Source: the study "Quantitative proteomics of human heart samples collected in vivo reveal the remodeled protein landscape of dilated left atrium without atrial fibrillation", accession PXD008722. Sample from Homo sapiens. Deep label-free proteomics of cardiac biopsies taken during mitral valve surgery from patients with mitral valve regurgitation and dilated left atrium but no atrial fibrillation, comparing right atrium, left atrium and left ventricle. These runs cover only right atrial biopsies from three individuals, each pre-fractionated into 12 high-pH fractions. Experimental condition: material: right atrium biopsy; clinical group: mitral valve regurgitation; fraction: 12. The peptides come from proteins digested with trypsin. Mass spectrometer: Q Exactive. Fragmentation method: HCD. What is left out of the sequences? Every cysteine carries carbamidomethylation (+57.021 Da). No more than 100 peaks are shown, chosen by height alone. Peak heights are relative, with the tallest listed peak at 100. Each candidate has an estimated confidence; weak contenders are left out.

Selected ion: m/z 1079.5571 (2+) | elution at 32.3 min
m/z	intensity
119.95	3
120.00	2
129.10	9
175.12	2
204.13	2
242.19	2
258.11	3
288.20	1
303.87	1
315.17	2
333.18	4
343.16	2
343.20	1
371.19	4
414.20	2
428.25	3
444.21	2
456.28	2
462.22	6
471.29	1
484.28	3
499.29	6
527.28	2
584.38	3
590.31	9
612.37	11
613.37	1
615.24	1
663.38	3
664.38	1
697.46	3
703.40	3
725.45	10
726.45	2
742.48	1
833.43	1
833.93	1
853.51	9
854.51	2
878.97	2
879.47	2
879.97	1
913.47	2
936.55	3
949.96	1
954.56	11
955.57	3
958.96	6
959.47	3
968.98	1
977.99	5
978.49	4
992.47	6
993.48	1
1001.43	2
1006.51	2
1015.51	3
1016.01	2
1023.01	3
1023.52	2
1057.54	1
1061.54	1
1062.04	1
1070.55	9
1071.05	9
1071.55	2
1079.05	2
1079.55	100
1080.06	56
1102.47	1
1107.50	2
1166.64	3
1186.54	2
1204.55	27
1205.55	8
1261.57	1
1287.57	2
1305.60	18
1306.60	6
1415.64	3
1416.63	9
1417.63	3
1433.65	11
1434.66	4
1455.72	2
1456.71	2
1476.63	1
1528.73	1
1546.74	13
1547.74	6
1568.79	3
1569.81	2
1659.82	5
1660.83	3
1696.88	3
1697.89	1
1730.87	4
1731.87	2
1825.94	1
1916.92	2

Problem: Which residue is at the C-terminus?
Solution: Residue: lysine (K).

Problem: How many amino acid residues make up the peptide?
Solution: The peptide is 19 residues long.

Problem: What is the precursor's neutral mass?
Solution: The value is 2157.100 Da, the product of (m/z − 1.00728) and 2.

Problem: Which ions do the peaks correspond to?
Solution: 204.13 (y2 +GK); 333.18 (y3 +E); 462.22 (y4 +E); 590.31 (y5 +K); 703.40 (y6 +I); 992.47 (y8 +CE); 1107.50 (y9 +D); 1204.55 (y10 +P); 1305.60 (y11 +T); 1433.65 (y12 +Q); 1546.74 (y13 +L); 1659.82 (y14 +L); 1730.87 (y15 +A); 1916.92 (y17 +GE); 958.96 (y17^2); 1023.01 (y18^2 +K); 242.19 (b2 +LK); 428.25 (b4 +GE); 499.29 (b5 +A); 612.37 (b6 +L); 725.45 (b7 +L); 853.51 (b8 +Q); 954.56 (b9 +T); 1166.64 (b11 +PD); 1455.72 (b13 +CE); 1568.79 (b14 +I); 1696.88 (b15 +K); 1825.94 (b16 +E); 913.47 (b16^2); 977.99 (b17^2 +E); 1006.51 (b18^2 +G); 129.10 (y1-H2O); 315.17 (y3-H2O); 444.21 (y4-H2O); 1186.54 (y10-H2O); 1415.64 (y12-H2O); 1416.63 (y12-NH3); 1528.73 (y13-H2O); 949.96 (y17-H2O^2); 936.55 (b9-H2O); 968.98 (b17-H2O^2); 471.29 (a5); 584.38 (a6); 697.46 (a7); 1070.55 (parent-H2O^2); 1079.55 (parent^2); 258.11 (int GEA); 343.20 (int LQT); 371.19 (int GEAL); 456.28 (int LLQT); 615.24 (int PDCEI); 613.37 (b6 iso1); 726.45 (b7 iso1); 854.51 (b8 iso1); 955.57 (b9 iso1); 959.47 (y17^2 iso1); 978.49 (b17^2 iso1); 993.48 (y8 iso1); 1023.52 (y18^2 iso1); 1071.05 (parent-H2O^2 iso1); 1071.55 (parent-H2O^2 iso2); 1080.06 (parent^2 iso1); 1205.55 (y10 iso1); 1306.60 (y11 iso1); 1417.63 (y12-NH3 iso1); 1434.66 (y12 iso1); 1456.71 (b13 iso1); 1547.74 (y13 iso1); 1569.81 (b14 iso1); 1660.83 (y14 iso1); 1697.89 (b15 iso1); 1731.87 (y15 iso1)

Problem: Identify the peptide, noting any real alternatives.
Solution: LKGEALLQTPDCEIKEEGK 99%